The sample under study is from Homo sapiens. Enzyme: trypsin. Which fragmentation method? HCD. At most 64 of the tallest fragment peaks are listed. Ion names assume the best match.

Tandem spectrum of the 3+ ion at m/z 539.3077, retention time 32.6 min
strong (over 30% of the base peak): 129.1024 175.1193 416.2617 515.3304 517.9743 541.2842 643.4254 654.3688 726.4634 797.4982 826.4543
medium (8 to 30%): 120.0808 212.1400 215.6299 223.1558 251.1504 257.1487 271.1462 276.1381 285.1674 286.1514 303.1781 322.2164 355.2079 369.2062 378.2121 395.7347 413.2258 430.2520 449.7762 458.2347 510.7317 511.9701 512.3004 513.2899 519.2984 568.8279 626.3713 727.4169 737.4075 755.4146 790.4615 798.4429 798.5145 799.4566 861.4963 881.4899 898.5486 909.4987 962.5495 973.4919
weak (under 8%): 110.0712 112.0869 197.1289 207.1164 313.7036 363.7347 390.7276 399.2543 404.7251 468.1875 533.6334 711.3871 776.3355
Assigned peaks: 112.0869 [immonium R-NH3] | 175.1193 [y1] | 207.1164 [b3 2+] | 271.1462 [b4 2+] | 276.1381 [int M(ox)K] | 285.1674 [b2] | 286.1514 [y2-NH3] | 303.1781 [y2] | 313.7036 [y5-NH3 2+] | 322.2164 [y5 2+] | 363.7347 [y6-CH4SO 2+] | 369.2062 [b6-H2O 2+] | 378.2121 [b6 2+] | 395.7347 [y6 2+] | 404.7251 [b7-H2O 2+] | 413.2258 [b3] | 416.2617 [y3] | 513.2899 [a4] | 515.3304 [y4] | 517.9743 [parent-CH4SO 3+] | 533.6334 [parent-NH3 3+] | 541.2842 [b4] | 626.3713 [a5] | 643.4254 [y5] | 654.3688 [b5] | 726.4634 [y6-CH4SO] | 727.4169 [a6] | 737.4075 [b6-H2O] | 755.4146 [b6] | 790.4615 [y6] | 797.4982 [y7-CH4SO] | 826.4543 [b7] | 861.4963 [y7] | 898.5486 [y8-CH4SO] | 962.5495 [y8] | 973.4919 [b8]
Call: RQQQLTAM(ox)KVIQR [50%] / RQQQLTAM(ox)KVLQR [50%]